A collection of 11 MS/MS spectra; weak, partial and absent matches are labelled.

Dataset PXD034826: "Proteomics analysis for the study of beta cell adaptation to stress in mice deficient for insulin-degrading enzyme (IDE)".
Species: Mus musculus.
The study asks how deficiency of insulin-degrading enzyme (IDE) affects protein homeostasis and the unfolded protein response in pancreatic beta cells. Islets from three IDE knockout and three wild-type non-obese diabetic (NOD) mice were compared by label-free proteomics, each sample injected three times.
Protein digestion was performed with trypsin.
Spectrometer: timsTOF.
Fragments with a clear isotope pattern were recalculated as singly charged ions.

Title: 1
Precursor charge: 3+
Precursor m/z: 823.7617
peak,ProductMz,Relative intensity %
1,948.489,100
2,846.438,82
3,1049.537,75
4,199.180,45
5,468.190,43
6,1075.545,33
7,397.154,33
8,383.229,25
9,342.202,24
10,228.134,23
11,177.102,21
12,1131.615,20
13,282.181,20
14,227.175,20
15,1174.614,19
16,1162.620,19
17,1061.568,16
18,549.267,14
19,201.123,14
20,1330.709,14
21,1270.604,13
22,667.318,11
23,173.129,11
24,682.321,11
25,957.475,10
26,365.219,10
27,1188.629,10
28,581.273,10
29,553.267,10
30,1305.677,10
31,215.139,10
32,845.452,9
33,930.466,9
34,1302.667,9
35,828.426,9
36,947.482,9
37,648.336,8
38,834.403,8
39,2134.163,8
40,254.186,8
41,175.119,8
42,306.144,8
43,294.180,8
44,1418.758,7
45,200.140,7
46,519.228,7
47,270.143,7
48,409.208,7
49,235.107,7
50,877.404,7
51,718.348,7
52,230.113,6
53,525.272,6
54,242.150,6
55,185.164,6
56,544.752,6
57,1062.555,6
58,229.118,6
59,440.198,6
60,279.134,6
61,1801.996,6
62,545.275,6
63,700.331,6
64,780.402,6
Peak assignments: no assignments
Matches: no peptide assigned

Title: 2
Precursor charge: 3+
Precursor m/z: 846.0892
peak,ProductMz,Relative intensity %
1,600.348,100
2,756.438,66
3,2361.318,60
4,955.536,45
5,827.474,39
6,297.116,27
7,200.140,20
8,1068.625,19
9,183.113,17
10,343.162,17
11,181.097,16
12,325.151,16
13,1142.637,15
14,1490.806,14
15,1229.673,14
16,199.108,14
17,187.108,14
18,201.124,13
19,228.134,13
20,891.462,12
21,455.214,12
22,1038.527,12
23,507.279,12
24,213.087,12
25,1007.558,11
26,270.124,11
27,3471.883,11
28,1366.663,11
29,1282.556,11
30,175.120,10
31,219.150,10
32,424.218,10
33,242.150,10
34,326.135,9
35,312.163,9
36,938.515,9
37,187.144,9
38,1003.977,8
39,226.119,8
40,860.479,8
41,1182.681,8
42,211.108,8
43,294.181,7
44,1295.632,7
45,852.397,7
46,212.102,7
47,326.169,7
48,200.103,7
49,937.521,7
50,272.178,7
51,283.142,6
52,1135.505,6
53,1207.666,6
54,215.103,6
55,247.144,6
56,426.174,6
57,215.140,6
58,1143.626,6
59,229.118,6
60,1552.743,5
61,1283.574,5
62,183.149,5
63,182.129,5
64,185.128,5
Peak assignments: 175.120 y1, 600.348 y6, 756.438 y8, 827.474 y9, 955.536 y10, 1068.625 y11, 247.144 b2, 1135.505 b11, 1282.556 b12, 937.521 y10-H2O, 938.515 y10-NH3, 219.150 a2, 226.119 int. PGA, 228.134 int. AGV, 343.162 int. DIN
Matches:
- VFSN(+0.98)GEGTDINFWIQAGVPGASLR (prob. 0.65)
- VFSNGEGTDIN(+0.98)FWIQAGVPGASLR (prob. 0.15)

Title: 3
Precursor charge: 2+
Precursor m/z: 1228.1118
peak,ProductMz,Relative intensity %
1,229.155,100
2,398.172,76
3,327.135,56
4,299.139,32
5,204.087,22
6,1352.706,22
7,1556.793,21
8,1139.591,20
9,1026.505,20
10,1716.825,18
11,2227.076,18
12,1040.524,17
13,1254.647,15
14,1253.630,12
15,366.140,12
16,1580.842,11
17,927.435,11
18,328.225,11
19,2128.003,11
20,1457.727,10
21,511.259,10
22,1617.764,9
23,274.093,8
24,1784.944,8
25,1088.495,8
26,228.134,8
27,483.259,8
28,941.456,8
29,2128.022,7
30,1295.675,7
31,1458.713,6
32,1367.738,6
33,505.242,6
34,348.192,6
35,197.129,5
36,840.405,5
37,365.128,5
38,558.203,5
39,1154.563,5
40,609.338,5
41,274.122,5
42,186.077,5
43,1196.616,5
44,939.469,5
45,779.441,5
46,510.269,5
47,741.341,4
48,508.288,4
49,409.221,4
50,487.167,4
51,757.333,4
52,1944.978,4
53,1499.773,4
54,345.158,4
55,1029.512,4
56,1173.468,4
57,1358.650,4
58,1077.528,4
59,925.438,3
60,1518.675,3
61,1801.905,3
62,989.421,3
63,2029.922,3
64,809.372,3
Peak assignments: 229.155 y2, 328.225 y3, 1254.647 y12, 1367.738 y13, 1580.842 y16, 1784.944 y18, 1944.978 y19, 327.135 b2, 398.172 b3, 511.259 b4, 989.421 b9, 1088.495 b10, 2128.003 b20, 2227.076 b21, 299.139 a2, 483.259 a4, 197.129 int. VP, 274.122 int. LC(+57.02), 345.158 int. ALC(+57.02), 348.192 int. YAL, 365.128 int. C(+57.02)GF, 409.221 int. GLTH
Matches:
- YYALC(+57.02)GFGGVLSC(+57.02)GLTHTAVVPL (prob. 0.90)
Bonds covered: 10 of 22; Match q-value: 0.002; Species: Mus musculus

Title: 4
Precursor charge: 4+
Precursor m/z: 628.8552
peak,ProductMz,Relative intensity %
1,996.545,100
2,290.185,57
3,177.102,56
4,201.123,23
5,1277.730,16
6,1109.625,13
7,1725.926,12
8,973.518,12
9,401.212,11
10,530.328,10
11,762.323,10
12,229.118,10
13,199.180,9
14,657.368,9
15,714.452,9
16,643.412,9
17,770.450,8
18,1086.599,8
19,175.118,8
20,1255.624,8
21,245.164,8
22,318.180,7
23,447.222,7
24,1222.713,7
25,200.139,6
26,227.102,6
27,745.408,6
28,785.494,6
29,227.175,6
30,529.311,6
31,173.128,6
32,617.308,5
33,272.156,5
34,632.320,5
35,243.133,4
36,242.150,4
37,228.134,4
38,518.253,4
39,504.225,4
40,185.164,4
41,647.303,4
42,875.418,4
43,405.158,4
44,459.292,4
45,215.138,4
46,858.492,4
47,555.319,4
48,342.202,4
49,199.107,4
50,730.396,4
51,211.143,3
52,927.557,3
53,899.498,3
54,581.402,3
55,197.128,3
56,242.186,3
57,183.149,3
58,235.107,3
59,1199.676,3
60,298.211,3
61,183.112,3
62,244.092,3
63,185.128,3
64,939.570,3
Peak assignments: 175.118 y1, 401.212 y3, 529.311 y4, 657.368 y5, 770.450 y6, 899.498 y7, 996.545 y8, 1109.625 y9, 555.319 y9²⁺, 1222.713 y10, 1725.926 y14, 318.180 b2, 447.222 b3, 177.102 a1, 290.185 a2, 183.149 int. LP-CO, 199.107 int. PE-CO, 199.180 int. IL-CO, 201.123 int. EV-CO, 211.143 int. LP, 215.138 int. LE-CO, 227.102 int. PE, 227.175 int. IL, 229.118 int. EV, 242.150 int. IQ, 242.186 int. IK, 243.133 int. LE, 342.202 int. LEV, 405.158 int. PFC(+57.02), 504.225 int. PFC(+57.02)V, 617.308 int. PFC(+57.02)VI, 730.396 int. PFC(+57.02)VIL
Matches:
- (+57.02)-FLEVIKPFC(+57.02)VILPEIQKPER (prob. 0.70)

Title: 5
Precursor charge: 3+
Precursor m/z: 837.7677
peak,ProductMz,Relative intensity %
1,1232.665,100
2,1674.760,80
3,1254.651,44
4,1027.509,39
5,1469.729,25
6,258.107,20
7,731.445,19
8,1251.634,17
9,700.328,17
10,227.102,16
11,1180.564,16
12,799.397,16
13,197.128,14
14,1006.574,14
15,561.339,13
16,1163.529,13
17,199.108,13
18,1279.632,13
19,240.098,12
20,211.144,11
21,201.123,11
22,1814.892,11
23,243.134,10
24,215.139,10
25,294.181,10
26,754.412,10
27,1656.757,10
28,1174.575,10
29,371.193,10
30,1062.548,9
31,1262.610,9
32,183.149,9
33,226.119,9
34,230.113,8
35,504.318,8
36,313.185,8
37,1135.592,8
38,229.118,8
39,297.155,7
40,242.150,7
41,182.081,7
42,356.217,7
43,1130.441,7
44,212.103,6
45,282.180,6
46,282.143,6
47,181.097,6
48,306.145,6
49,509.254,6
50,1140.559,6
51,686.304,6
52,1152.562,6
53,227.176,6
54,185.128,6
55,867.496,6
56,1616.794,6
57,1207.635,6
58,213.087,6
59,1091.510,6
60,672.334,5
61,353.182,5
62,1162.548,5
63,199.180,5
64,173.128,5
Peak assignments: 294.181 y2, 504.318 y4, 561.339 y5, 731.445 y7, 1006.574 y9, 1232.665 y11, 258.107 b2, 371.193 b3, 1180.564 b10, 1279.632 b11, 1062.548 y19-NH3²⁺, 240.098 b2-H2O, 353.182 b3-H2O, 1091.510 b9-H2O, 1162.548 b10-H2O, 1163.529 b10-NH3, 1262.610 b11-NH3, 230.113 a2, 1152.562 a10, 1251.634 a11, 242.150 int. AAV, 313.185 int. QLA, 672.334 int. PEFQGL
Matches:
- QEIFQEQLAAVPEFQGLGPLFK with a sodium ion in place of a proton (+21.982 Da); the site is not settled (prob. 0.40)

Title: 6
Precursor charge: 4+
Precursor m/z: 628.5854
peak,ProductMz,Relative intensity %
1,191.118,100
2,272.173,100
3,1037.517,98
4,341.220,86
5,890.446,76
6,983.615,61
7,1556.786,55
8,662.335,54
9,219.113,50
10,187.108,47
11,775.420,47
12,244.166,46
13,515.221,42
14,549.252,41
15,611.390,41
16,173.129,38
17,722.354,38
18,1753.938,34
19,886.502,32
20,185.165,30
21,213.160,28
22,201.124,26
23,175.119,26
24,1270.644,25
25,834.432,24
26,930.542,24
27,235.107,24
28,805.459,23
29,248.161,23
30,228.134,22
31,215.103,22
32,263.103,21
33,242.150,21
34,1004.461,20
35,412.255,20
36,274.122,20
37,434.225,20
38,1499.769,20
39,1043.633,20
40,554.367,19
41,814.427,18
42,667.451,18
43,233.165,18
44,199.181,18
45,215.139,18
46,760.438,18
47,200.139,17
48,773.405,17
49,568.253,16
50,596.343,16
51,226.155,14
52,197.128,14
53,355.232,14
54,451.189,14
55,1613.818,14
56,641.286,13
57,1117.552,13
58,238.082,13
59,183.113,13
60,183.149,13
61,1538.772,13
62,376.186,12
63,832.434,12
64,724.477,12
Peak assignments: no assignments
Matches: none found

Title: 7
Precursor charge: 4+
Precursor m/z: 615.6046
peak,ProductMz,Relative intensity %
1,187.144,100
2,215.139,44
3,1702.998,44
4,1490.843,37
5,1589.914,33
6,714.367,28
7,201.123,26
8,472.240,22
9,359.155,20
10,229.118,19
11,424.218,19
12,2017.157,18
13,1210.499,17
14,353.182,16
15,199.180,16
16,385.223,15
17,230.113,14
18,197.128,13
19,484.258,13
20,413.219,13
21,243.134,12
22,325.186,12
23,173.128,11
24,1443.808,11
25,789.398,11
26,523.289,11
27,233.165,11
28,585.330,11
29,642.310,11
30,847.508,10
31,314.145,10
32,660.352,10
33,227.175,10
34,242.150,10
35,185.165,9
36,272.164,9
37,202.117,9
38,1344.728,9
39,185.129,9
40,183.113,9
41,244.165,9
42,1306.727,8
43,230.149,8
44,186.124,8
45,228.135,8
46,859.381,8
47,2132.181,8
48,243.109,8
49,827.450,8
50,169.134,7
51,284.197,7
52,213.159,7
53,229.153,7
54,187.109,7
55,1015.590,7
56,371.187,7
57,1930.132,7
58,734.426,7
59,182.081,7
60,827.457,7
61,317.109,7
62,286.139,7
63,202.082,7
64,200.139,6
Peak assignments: 1306.727 y11, 1490.843 y13, 1589.914 y14, 1702.998 y15, 1930.132 y18, 2017.157 y19, 2132.181 y20, 215.139 b2, 197.128 b2-H2O, 187.144 a2, 202.082 int. SGG, 228.135 int. GGI, 284.197 int. GII, 317.109 int. DSGG, 325.186 int. PIN
Matches:
- TILDSGGIIVAIEHSNRPINVIK (prob. 0.85)
Bonds covered: 8 of 22; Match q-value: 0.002; Species: Mus musculus

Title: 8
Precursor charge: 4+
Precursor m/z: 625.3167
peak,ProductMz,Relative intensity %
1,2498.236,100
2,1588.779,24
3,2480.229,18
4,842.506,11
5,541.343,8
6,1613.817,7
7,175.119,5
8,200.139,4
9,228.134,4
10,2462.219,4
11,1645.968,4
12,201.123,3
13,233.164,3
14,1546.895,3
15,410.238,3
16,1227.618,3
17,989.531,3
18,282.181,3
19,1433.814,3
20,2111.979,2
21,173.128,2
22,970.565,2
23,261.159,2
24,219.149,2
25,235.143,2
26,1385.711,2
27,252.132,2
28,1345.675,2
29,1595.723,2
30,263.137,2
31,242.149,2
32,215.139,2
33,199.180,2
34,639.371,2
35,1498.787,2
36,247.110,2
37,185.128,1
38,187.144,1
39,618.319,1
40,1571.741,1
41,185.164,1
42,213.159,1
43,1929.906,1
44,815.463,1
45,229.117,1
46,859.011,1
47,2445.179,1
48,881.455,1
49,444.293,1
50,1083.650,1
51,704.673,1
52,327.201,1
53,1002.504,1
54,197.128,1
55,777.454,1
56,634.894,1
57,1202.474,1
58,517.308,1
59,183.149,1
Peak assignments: 175.119 y1, 444.293 y4, 541.343 y5, 634.894 y11²⁺, 2111.979 b18, 1595.723 b13-NH3, 2498.236 parent
Matches:
- YNSWPSSLQELLRPTFPGVIR with a calcium ion in place of two protons (+37.947 Da); the site is not settled (prob. 0.40)

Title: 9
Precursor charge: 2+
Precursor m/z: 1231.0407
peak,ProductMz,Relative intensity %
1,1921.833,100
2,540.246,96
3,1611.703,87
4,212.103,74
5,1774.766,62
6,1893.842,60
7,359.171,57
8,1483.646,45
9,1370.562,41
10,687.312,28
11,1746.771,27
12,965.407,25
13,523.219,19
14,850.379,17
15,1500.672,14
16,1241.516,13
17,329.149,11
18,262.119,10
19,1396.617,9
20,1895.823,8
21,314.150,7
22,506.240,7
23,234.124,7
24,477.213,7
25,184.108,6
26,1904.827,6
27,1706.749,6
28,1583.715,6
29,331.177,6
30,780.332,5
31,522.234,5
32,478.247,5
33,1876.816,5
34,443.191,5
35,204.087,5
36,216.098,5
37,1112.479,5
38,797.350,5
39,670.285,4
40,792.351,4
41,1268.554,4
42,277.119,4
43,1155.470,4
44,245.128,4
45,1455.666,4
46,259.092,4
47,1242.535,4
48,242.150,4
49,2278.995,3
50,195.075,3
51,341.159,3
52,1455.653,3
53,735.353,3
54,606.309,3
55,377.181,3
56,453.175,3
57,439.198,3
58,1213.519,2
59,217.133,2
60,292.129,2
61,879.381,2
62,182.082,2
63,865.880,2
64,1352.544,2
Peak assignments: 182.082 y1, 329.149 y2, 443.191 y3, 540.246 y4, 687.312 y5, 216.098 b2, 606.309 b5, 735.353 b6, 850.379 b7, 965.407 b8, 1112.479 b9, 1241.516 b10, 1370.562 b11, 1483.646 b12, 1611.703 b13, 1774.766 b14, 1921.833 b15, 522.234 y4-H2O, 523.219 y4-NH3, 670.285 y5-NH3, 1352.544 b11-H2O, 797.350 b13-H2O²⁺, 879.381 b14-NH3²⁺, 1213.519 a10, 1455.653 a12, 1583.715 a13, 1746.771 a14, 1893.842 a15, 184.108 int. NP-CO, 212.103 int. NP, 217.133 int. FP-CO, 234.124 int. NF-CO, 242.150 int. LQ, 245.128 int. FP, 259.092 int. EE, 262.119 int. NF, 277.119 int. FE, 292.129 int. QY, 359.171 int. FPN, 439.198 int. QYF, 506.240 int. FPNF
Matches:
- TNPHREDDFEELQYFPNFY (prob. 0.99)
Bonds covered: 15 of 18; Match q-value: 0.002; Species: Mus musculus

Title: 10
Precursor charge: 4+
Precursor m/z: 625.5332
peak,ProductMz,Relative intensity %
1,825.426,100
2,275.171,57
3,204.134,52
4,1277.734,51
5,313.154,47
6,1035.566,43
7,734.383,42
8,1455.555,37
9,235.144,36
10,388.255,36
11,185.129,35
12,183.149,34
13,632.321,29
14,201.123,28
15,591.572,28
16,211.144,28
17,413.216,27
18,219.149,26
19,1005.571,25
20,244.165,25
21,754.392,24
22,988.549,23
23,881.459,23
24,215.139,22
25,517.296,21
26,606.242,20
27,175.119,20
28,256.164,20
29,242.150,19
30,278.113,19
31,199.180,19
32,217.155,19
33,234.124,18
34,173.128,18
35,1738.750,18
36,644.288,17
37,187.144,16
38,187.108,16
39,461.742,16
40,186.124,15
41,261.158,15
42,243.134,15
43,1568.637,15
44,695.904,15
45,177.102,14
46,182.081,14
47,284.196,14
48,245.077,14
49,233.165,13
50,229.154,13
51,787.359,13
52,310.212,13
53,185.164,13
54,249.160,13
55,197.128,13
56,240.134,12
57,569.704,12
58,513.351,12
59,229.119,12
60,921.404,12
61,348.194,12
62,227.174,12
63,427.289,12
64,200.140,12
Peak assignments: 204.134 y2, 275.171 y3, 388.255 y4, 517.296 y5, 632.321 y6, 284.196 b3, 1738.750 b15, 186.124 y2-H2O, 187.108 y2-NH3
Matches:
- GIIPTNLFLQDEDEDEDELAGK + a calcium ion in place of two protons (+37.947 Da) (site open) (prob. 0.40)

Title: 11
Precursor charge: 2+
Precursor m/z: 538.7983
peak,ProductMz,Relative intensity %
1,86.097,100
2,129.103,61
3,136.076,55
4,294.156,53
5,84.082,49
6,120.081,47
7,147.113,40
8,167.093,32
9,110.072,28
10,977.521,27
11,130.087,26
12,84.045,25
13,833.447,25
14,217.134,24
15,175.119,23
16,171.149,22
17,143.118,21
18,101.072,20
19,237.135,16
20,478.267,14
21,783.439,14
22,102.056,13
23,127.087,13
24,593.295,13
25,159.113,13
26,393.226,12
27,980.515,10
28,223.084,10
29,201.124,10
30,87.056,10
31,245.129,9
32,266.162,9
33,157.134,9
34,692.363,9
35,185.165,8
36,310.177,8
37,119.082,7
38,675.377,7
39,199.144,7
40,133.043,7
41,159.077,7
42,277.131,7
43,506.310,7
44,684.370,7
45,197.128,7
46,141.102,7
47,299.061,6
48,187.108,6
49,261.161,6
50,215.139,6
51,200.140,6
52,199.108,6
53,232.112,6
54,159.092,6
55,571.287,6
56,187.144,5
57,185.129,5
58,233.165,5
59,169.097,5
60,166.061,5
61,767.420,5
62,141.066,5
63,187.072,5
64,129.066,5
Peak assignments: 147.113 y1, 310.177 y2, 571.287 y4, 684.370 y5, 783.439 y6, 977.521 y7, 294.156 b2, 393.226 b3, 506.310 b4, 767.420 b6, 129.103 y1-H2O, 130.087 y1-NH3, 266.162 a2, 233.165 int. IF-CO, 261.161 int. IF, 84.082 immonium K-NH3, 86.097 immonium L/I, 87.056 immonium N, 110.072 immonium H, 120.081 immonium F, 136.076 immonium Y
Matches:
- VH(+57.02)VIFNYK (prob. 0.85)
Bonds covered: 6 of 7; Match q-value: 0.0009; Species: Mus musculus